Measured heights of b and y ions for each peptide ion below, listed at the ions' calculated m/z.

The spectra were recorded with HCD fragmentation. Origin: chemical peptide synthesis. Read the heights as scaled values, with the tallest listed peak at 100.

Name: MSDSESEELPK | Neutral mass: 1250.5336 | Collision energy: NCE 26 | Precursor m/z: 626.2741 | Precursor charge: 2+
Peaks
147.113|5% [y(1)]
219.080|53% [b(2)]
244.166|69% [y(2)]
334.107|22% [b(3)]
357.250|13% [y(3)]
421.139|11% [b(4)]
459.724|1% [y(8)^2+]
486.292|8% [y(4)]
517.238|2% [y(9)^2+]
550.181|9% [b(5)]
560.754|7% [y(10)^2+]
615.335|11% [y(5)]
637.213|2% [b(6)]
702.367|55% [y(6)]
766.256|2% [b(7)]
831.409|30% [y(7)]
895.299|6% [b(8)]
918.441|49% [y(8)]
1008.383|11% [b(9)]
1033.468|99% [y(9)]
1105.435|1% [b(10)]
1120.500|100% [y(10)]

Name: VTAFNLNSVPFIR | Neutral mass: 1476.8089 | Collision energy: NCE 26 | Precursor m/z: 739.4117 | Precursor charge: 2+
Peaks
175.119|9% [y(1)]
201.123|9% [b(2)]
272.160|8% [b(3)]
288.203|2% [y(2)]
419.229|7% [b(4)]
435.271|3% [y(3)]
473.279|1% [y(8)^2+]
532.324|100% [y(4)]
533.272|4% [b(5)]
603.835|19% [y(10)^2+]
631.393|13% [y(5)]
639.354|12% [y(11)^2+]
646.356|8% [b(6)]
689.878|5% [y(12)^2+]
718.425|27% [y(6)]
760.399|4% [b(7)]
832.468|60% [y(7)]
847.431|3% [b(8)]
945.552|37% [y(8)]
1043.552|1% [b(10)]
1059.595|33% [y(9)]
1190.620|1% [b(11)]
1206.663|10% [y(10)]
1277.700|9% [y(11)]
1303.704|1% [b(12)]
1378.748|1% [y(12)]

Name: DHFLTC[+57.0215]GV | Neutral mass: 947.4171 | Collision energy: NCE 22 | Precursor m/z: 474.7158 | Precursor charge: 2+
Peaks
118.086|36% [y(1)]
175.108|100% [y(2)]
253.093|7% [b(2)]
307.650|4% [b(5)^2+]
335.138|45% [y(3)]
387.666|6% [b(6)^2+]
400.162|18% [b(3)]
416.176|26% [b(7)^2+]
436.186|20% [y(4)]
513.246|32% [b(4)]
549.270|1% [y(5)]
614.293|37% [b(5)]
696.339|2% [y(6)]
774.324|60% [b(6)]
831.345|87% [b(7)]